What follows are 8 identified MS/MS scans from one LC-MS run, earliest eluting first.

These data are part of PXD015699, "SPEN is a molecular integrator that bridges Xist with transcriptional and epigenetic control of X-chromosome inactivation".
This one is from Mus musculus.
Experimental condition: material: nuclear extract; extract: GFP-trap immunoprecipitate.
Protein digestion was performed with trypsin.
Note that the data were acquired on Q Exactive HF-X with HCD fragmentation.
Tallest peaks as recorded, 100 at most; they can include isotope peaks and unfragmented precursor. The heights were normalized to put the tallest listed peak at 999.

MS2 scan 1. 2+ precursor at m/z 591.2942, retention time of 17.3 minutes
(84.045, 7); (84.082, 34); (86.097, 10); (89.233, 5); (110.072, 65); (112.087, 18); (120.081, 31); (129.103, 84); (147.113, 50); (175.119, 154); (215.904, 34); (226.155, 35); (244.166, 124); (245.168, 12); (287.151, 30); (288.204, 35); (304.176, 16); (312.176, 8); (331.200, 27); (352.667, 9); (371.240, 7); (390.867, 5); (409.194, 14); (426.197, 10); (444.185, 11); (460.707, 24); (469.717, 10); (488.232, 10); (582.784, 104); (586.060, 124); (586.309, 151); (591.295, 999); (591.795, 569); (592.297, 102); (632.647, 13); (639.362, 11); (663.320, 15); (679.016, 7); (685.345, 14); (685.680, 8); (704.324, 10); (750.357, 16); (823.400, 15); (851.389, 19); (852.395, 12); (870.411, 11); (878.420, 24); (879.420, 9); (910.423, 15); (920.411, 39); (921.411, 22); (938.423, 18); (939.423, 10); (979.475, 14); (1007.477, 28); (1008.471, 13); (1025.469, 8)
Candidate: FRQSSTYHR
Est. probability: 0.90
Formula: C51H76N18O15
Monoisotopic mass: 1180.5738 Da
Order taken from the database: F1-R2, S5-Y7
Ion assignments:
175.119  y1
312.176  y2
663.320  y5
750.357  y6
878.420  y7
304.176  b2
870.411  b7
1007.477  b8
287.151  b2-NH3
979.475  a8
582.784  p-NH3++
591.295  p++
84.045  imm(Q-NH3)
110.072  imm(H)
112.087  imm(R-NH3)
120.081  imm(F)
591.795  p++ isotope
592.297  p++ 2nd isotope
879.420  y7 isotope
Probable co-eluting peptide: HRDHSAFSPK, 2+, precursor 591.29. Ions: y1 147.113, y2 244.166, y3 331.200, b3 409.194, b6 704.324, b7 851.389, b8 938.423

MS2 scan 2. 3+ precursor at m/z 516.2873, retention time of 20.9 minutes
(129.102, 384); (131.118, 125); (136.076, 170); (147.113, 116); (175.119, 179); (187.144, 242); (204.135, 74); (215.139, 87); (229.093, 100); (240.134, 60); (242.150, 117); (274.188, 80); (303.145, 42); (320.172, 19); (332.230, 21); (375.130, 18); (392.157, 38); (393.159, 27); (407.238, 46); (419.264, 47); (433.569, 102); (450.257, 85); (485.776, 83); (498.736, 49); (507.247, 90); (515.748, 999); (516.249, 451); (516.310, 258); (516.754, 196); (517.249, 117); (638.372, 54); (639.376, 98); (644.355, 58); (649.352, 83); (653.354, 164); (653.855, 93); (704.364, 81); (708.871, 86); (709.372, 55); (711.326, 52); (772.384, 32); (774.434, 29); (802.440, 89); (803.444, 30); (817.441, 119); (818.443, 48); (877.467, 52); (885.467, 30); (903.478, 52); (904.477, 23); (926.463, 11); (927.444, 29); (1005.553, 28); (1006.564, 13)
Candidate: LQATQKDLTESKGK
Est. probability: 0.99
Formula: C65H115N19O24
Monoisotopic mass: 1545.8362 Da
Order taken from the database: L1-Q2, A3-Q5, D7-L8, T9-E10
Ion assignments:
147.113  y1
204.135  y2
332.230  y3
419.264  y4
649.352  y6
877.467  y8
1005.553  y9
653.354  y12++
242.150  b2
129.102  y1-H2O
644.355  y12-H2O++
708.871  y13-NH3++
653.855  y12++ isotope
709.372  y13-NH3++ isotope
1006.564  y9 isotope

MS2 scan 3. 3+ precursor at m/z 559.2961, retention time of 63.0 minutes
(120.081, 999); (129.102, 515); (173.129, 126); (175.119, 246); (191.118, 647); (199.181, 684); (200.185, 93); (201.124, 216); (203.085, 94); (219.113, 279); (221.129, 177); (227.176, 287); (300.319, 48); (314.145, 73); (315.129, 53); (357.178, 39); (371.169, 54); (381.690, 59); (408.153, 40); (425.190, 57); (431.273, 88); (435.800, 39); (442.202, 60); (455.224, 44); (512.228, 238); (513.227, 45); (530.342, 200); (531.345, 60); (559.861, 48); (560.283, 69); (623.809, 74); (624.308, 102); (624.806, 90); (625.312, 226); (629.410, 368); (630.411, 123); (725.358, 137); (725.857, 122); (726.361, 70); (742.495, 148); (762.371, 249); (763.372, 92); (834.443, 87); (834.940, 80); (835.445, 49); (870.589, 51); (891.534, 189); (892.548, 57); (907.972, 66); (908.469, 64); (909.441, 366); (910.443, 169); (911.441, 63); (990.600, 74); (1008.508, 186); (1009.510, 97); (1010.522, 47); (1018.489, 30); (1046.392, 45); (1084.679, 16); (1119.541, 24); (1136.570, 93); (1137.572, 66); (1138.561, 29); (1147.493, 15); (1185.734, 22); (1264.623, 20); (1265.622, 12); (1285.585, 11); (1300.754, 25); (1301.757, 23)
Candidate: LLANQQVFHISCFR
Est. probability: 0.99
Formula: C76H118N22O19S
Monoisotopic mass: 1674.8664 Da
Order taken from the database: A3-N4, S11-F13
Ion assignments:
175.119  y1
512.228  y4
625.312  y5
762.371  y6
381.690  y6++
909.441  y7
455.224  y7++
1008.508  y8
1136.570  y9
1264.623  y10
725.358  y12++
227.176  b2
1119.541  y9-NH3
623.809  y10-H2O++
624.308  y10-NH3++
199.181  a2
173.129  int IS-CO
201.124  int IS
314.145  int ANQ
371.169  int NQQ
442.202  int ANQQ
120.081  imm(F)
200.185  a2 isotope
513.227  y4 isotope
624.806  y10-NH3++ isotope
725.857  y12++ isotope
726.361  y12++ 2nd isotope
763.372  y6 isotope
910.443  y7 isotope
911.441  y7 2nd isotope
1009.510  y8 isotope
1010.522  y8 2nd isotope
1137.572  y9 isotope
1265.622  y10 isotope

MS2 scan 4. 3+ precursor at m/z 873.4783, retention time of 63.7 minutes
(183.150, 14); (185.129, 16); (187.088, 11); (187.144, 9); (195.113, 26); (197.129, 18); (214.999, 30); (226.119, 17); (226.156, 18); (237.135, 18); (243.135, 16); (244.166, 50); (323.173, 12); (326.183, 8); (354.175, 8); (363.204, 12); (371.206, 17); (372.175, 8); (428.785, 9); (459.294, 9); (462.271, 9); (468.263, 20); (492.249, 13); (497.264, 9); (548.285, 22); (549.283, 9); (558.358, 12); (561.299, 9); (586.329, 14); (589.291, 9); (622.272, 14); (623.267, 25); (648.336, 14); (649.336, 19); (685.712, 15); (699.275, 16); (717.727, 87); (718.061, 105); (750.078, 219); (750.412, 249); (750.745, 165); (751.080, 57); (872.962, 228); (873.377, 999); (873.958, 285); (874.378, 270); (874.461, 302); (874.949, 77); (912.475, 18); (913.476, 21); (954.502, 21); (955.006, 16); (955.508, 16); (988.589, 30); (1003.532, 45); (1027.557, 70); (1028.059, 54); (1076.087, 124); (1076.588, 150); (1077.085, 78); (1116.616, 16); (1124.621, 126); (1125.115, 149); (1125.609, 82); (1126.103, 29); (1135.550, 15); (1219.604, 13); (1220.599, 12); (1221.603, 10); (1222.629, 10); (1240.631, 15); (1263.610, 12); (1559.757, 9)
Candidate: IAWPPPAELGGSGSALEEGIKVSKPK
Est. probability: 0.90
Formula: C119H192N30O36
Monoisotopic mass: 2617.4116 Da
Order taken from the database: I1-A2, P6-E18, G19-K21, S23-K24, P25-K26
Ion assignments:
244.166  y2
459.294  y4
558.358  y5
428.785  y8++
1027.557  y21++
1076.087  y22++
1124.621  y23++
750.078  y23+++
185.129  b2
371.206  b3
468.263  b4
226.156  y2-H2O
363.204  int PPPA
372.175  int LEE
492.249  int PPPAE
750.412  y23+++ isotope
750.745  y23+++ 2nd isotope
751.080  y23+++ 3rd isotope
1028.059  y21++ isotope
1076.588  y22++ isotope
1077.085  y22++ 2nd isotope
1125.115  y23++ isotope
1125.609  y23++ 2nd isotope
1126.103  y23++ 3rd isotope

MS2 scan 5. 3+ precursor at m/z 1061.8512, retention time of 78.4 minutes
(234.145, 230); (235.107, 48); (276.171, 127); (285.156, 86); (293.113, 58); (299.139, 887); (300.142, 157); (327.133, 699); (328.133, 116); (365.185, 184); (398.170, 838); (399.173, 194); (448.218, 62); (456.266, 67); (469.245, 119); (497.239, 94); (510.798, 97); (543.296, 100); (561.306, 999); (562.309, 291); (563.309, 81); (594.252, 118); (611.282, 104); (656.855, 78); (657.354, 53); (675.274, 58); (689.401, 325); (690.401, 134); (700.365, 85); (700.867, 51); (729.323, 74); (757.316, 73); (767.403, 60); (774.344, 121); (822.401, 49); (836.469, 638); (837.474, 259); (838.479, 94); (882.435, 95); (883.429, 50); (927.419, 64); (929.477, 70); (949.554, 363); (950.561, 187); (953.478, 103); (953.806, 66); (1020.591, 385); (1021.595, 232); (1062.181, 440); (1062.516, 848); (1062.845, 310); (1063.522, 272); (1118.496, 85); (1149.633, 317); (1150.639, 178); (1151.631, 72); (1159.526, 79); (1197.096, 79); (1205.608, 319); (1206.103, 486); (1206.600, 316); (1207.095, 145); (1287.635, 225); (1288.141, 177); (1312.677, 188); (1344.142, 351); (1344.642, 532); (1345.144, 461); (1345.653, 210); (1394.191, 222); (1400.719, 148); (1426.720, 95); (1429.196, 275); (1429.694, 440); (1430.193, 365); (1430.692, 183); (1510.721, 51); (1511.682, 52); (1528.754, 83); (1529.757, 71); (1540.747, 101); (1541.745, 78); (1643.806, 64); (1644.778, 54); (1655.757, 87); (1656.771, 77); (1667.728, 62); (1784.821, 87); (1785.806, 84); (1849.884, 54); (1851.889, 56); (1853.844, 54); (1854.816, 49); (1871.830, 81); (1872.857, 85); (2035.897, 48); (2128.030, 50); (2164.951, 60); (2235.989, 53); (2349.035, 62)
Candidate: YYAVNYPLRDGIDDESYEAIFKPVMSK
Est. probability: 0.99
Formula: C146H215N33O45S
Monoisotopic mass: 3182.5271 Da
Order taken from the database: P7-D13, P23-V24, S26-K27
Ion assignments:
234.145  y2
365.185  y3
561.306  y5
689.401  y6
836.469  y7
949.554  y8
1020.591  y9
510.798  y9++
1149.633  y10
1312.677  y11
656.855  y11++
700.365  y12++
1528.754  y13
1643.806  y14
822.401  y14++
1205.608  y21++
1344.142  y23++
1429.196  y25++
1510.721  y26++
327.133  b2
398.170  b3
497.239  b4
611.282  b5
774.344  b6
1540.747  b13
1655.757  b14
1784.821  b15
1871.830  b16
543.296  y5-H2O
1197.096  y21-NH3++
594.252  b5-NH3
757.316  b6-NH3
1853.844  b16-H2O
1854.816  b16-NH3
927.419  b16-H2O++
299.139  a2
469.245  a4
235.107  int YA
276.171  int FK
285.156  int AVN
293.113  int YE
448.218  int YAVN
456.266  int KPVM
300.142  a2 isotope
399.173  b3 isotope
562.309  y5 isotope
563.309  y5 2nd isotope
657.354  y11++ isotope
690.401  y6 isotope
700.867  y12++ isotope
837.474  y7 isotope
838.479  y7 2nd isotope
950.561  y8 isotope
1021.595  y9 isotope
1150.639  y10 isotope
1206.103  y21++ isotope
1206.600  y21++ 2nd isotope
1207.095  y21++ 3rd isotope
1344.642  y23++ isotope
1345.144  y23++ 2nd isotope
1345.653  y23++ 3rd isotope
1429.694  y25++ isotope
1430.193  y25++ 2nd isotope
1430.692  y25++ 3rd isotope
1529.757  y13 isotope
1541.745  b13 isotope
1656.771  b14 isotope

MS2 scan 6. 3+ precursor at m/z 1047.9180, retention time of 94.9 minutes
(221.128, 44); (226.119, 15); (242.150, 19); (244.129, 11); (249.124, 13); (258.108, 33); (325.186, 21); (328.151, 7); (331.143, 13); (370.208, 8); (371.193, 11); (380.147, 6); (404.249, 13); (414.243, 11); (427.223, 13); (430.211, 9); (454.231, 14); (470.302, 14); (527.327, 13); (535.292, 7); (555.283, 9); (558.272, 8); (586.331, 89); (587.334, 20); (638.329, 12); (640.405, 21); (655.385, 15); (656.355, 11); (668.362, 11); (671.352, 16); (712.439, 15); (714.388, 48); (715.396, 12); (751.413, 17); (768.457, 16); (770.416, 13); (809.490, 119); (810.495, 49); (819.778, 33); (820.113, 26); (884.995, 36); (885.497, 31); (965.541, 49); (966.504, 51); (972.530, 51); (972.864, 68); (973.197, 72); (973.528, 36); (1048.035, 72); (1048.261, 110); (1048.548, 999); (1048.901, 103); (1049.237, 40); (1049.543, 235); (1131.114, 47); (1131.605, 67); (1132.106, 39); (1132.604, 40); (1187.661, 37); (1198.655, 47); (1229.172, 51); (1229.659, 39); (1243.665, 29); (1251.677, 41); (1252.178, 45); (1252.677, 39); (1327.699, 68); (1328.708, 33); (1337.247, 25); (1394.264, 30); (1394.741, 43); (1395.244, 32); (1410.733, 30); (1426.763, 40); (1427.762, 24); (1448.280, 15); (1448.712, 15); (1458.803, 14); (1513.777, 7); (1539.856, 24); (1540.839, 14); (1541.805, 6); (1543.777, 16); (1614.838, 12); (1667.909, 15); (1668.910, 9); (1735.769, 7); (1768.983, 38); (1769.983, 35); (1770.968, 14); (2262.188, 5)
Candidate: LIKDGIQLSEYLPEVTDLLRAEQLGSLK
Est. probability: 0.90
Formula: C141H237N35O45
Monoisotopic mass: 3140.7333 Da
Order taken from the database: S9-L12, P13-L24, G25-K28
Ion assignments:
404.249  y4
1768.983  y16
884.995  y16++
1131.114  y20++
1187.661  y21++
1251.677  y22++
1394.264  y25++
972.530  y26+++
470.302  b4
527.327  b5
640.405  b6
768.457  b7
414.243  y8-H2O++
1426.763  y13-NH3
1327.699  y24-H2O++
1243.665  b11-NH3
371.193  int EQL
380.147  int SEY
427.223  int PEVT
885.497  y16++ isotope
972.864  y26+++ isotope
973.197  y26+++ 2nd isotope
973.528  y26+++ 3rd isotope
1252.178  y22++ isotope
1252.677  y22++ 2nd isotope
1427.762  y13-NH3 isotope
1769.983  y16 isotope

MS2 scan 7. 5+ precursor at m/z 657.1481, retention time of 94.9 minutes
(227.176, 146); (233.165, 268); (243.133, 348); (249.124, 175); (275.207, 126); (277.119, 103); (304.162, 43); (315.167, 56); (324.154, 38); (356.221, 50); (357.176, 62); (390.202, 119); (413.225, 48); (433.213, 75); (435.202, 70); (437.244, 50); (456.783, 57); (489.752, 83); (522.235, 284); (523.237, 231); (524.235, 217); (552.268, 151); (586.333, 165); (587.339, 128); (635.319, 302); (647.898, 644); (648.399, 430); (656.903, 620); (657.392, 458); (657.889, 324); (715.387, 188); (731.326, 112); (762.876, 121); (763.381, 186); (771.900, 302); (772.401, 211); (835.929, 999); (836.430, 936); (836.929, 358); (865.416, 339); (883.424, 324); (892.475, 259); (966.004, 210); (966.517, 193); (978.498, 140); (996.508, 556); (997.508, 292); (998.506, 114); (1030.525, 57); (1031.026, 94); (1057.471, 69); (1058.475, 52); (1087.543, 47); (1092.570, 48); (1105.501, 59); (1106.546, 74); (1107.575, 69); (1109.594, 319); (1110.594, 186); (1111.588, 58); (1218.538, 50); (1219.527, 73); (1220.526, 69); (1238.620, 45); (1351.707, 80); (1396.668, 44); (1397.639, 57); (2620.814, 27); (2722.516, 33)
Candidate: IPPELDMSLLLEFIGANEDTGHFKPLEKK
Est. probability: 0.90
Formula: C150H237N35O45S
Monoisotopic mass: 3280.7054 Da
Order taken from the database: I1-E4, L5-S8, G15-A16, N17-E27
Ion assignments:
275.207  y2
771.900  y13++
835.929  y15++
892.475  y16++
966.004  y17++
1030.525  y18++
437.244  b4
883.424  b8
996.508  b9
1109.594  b10
1351.707  b12
763.381  y13-NH3++
865.416  b8-H2O
978.498  b9-H2O
227.176  int LL
243.133  int EL
249.124  int EF-CO
277.119  int EF
324.154  int PPE
356.221  int LLE
390.202  int LEF
552.268  int PPELD
772.401  y13++ isotope
836.430  y15++ isotope
836.929  y15++ 2nd isotope
997.508  b9 isotope
998.506  b9 2nd isotope
1031.026  y18++ isotope
1110.594  b10 isotope

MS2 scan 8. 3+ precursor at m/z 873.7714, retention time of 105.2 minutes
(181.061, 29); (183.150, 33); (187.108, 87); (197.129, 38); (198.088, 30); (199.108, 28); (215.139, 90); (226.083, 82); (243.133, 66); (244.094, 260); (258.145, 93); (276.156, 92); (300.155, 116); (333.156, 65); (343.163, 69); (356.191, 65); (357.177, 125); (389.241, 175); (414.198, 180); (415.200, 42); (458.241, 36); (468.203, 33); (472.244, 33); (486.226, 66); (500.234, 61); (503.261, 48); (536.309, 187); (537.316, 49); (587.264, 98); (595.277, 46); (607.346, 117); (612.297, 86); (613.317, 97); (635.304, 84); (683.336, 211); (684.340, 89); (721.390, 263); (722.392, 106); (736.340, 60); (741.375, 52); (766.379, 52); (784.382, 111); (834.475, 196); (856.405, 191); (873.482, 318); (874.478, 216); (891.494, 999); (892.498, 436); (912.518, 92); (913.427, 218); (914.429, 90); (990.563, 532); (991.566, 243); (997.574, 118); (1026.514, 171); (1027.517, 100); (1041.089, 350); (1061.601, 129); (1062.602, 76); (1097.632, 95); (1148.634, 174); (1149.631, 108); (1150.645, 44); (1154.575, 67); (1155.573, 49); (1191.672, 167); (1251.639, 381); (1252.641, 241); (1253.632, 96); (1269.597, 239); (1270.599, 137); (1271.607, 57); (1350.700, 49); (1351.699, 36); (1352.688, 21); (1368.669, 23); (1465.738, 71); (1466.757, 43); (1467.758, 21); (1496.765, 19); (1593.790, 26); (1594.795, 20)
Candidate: AVENPTATEIQDVCSAVGLNAFLEK
Est. probability: 0.99
Formula: C113H183N29O40S
Monoisotopic mass: 2618.2898 Da
Order taken from the database: A1-E3, P5-T6, E24-K25
Ion assignments:
276.156  y2
389.241  y3
536.309  y4
607.346  y5
721.390  y6
834.475  y7
891.494  y8
990.563  y9
1061.601  y10
1148.634  y11
1251.639  y12
1350.700  y13
1465.738  y14
1593.790  y15
300.155  b3
414.198  b4
612.297  b6
683.336  b7
784.382  b8
913.427  b9
1026.514  b10
1154.575  b11
1269.597  b12
1368.669  b13
258.145  y2-H2O
595.277  b6-NH3
766.379  b8-H2O
199.108  int PT
215.139  int EI-CO
226.083  int EN-H2O
243.133  int EI
244.094  int EN
333.156  int NAF
343.163  int VEN
356.191  int GLNA
357.177  int IQD
472.244  int TEIQ
500.234  int PTATE
613.317  int PTATEI
415.200  b4 isotope
537.316  y4 isotope
684.340  b7 isotope
722.392  y6 isotope
892.498  y8 isotope
914.429  b9 isotope
991.566  y9 isotope
1027.517  b10 isotope
1062.602  y10 isotope
1149.631  y11 isotope
1155.573  b11 isotope
1252.641  y12 isotope
1270.599  b12 isotope
1271.607  b12 2nd isotope
1351.699  y13 isotope
1594.795  y15 isotope